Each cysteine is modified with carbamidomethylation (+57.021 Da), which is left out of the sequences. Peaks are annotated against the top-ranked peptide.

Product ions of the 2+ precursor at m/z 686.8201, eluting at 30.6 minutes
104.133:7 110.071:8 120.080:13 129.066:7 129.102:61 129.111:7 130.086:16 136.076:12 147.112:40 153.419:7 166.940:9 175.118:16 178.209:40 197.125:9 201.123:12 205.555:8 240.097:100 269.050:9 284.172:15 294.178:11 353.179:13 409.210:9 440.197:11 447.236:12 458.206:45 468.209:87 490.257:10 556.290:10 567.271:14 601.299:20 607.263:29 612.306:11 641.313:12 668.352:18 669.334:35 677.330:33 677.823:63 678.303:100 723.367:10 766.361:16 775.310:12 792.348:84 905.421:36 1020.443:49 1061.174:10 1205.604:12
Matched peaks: y1 147.112 | y2 284.172 | y3 447.236 | y4 607.263 | y5 678.303 | y6 792.348 | y7 905.421 | y8 1020.443 | y9 2+ 567.271 | b2 240.097 | b3 353.179 | b4 468.209 | b7 766.361 | y1-H2O 129.102 | y1-NH3 130.086 | y6-NH3 775.310 | b6-H2O 677.330 | parent-H2O 2+ 677.823 | Imm-H 110.071 | Imm-Y 136.076
Match: (-17.03)-QQLDLNACYHK (99%)
Elemental formula: C59H89N17O19S
Theoretical neutral mass: 1371.6241 Da
Error: +1.1 ppm
Matched intensity: 69%
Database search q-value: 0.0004
Measured neutral mass: 1371.626 Da
Stretches of unproven order: Q1-Q2

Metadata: Sample conditions: run type: standard; material: synthetic tryptic peptide pool. These are HCD spectra acquired on Orbitrap Fusion ETD. Sample: chemically synthesised peptides.